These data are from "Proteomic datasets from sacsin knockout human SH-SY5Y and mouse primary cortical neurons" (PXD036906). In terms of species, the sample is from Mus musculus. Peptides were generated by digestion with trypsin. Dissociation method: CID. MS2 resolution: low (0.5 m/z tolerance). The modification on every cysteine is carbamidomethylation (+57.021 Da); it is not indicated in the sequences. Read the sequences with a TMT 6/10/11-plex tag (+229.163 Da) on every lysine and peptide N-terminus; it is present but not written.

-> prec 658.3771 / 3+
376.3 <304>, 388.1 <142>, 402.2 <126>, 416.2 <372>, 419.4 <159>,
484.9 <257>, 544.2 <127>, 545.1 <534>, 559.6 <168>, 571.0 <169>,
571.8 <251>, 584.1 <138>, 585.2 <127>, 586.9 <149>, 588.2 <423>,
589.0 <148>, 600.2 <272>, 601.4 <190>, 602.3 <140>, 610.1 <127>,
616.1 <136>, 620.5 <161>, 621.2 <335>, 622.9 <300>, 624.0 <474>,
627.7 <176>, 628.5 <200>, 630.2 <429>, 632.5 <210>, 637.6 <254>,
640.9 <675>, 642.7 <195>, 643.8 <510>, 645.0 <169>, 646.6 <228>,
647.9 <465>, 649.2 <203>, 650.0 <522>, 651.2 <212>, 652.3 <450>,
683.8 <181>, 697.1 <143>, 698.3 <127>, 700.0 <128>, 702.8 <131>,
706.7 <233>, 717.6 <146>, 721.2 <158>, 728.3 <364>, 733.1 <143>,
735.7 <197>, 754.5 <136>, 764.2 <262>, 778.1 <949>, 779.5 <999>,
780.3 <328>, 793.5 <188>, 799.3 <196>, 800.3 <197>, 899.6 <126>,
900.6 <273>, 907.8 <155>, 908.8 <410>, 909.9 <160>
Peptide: GEPALRDIVQFVPFR
Est. probability: 90%
Mods: only the fixed ones | Calculated mass: 1972.1097 Da | Precursor error: -0.1 ppm | Share of listed intensity explained: 19%
Peak assignments:
m/z 416.2: b_2+
m/z 419.4: y_3+
m/z 484.9: b_7++
m/z 728.3: b_11++
m/z 778.1: b_12++
m/z 779.5: y_13++
m/z 793.5: y_6+